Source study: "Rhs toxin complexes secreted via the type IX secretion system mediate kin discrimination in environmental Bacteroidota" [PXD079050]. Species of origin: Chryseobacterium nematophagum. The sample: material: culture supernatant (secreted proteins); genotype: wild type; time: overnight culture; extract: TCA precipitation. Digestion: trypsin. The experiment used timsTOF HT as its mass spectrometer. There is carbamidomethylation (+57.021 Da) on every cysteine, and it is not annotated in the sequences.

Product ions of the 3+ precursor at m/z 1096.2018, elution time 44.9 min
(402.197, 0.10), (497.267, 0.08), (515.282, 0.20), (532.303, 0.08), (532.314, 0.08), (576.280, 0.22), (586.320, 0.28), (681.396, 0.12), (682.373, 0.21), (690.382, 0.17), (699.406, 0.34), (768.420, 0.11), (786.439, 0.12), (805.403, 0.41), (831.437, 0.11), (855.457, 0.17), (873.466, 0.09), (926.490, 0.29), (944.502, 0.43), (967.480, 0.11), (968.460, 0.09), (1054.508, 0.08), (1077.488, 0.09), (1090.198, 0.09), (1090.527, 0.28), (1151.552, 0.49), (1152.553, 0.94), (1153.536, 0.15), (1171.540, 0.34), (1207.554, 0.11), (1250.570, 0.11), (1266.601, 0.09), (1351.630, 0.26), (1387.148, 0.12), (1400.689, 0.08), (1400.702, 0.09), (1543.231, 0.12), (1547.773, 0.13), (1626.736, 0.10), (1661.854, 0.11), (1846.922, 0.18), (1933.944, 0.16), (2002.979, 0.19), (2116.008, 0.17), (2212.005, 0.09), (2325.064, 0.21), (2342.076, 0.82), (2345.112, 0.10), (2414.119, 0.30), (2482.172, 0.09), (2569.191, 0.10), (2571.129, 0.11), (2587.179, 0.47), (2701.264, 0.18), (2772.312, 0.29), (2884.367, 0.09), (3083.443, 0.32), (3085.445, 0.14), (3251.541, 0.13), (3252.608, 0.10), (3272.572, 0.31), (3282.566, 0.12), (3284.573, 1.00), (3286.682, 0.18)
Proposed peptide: ISNSIAISSAPNSSAFIDASSNPSYN[Deamidated]GTTNIGK - near certain
Monoisotopic mass: 3285.5637 Da | Share of listed intensity explained: 53% | Taxon: Chryseobacterium nematophagum | Precursor neutral mass: 3285.584 Da
Fragment assignments:
1152.553 → y11
944.502 → b10
805.403 → y8
699.406 → b7
3083.443 → b31
2414.119 → y24
926.490 → b10-H2O
2772.312 → y28
1090.527 → prec-NH3+++
586.320 → b6
682.373 → b7-NH3
2325.064 → y23-H2O
515.282 → b5
2002.979 → b21-H2O
2701.264 → y27
1846.922 → b19
690.382 → y7
855.457 → b9-H2O
1933.944 → b20
1547.773 → b16
681.396 → b7-H2O
786.439 → b8
2571.129 → y26-NH3
768.420 → b8-H2O
1207.554 → y24++
1626.736 → y16
402.197 → b4
873.466 → b9
1090.198 → prec-H2O+++
2482.172 → b25
968.460 → y9
1266.601 → y12
1400.702 → b15
497.267 → b5-H2O
532.314 → y5